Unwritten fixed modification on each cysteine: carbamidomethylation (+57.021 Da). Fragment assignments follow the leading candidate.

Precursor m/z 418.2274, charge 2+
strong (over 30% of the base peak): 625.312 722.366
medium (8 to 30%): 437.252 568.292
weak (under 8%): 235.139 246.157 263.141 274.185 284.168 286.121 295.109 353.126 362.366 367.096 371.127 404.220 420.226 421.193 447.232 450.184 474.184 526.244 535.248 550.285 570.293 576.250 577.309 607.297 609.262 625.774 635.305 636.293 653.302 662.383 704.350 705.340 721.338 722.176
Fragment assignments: y2 +VR = 274.185; y3 +Y = 437.252; y4 +M = 568.292; y5 +G = 625.312; y6 +P = 722.366; y3-NH3 = 420.226; y6-NH3 = 705.340; int. YV = 263.141; int. PGM = 286.121; int. MY = 295.109
Proposed sequence: LPGMYVR, secure, 99%
Elemental formula: C38H62N10O9S
Error: -2.3 ppm
Neutral mass: 834.440 Da
Specificity: one end was not made by the enzyme
Order not fixed by the main ion series: V6-R7

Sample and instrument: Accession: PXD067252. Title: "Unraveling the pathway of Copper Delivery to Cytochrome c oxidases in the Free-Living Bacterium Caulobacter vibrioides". The sample under study is from Caulobacter vibrioides NA1000. Conditions of this sample: strain: NA1000; material: whole cells. The protease here was trypsin. Instrument of acquisition: timsTOF Pro.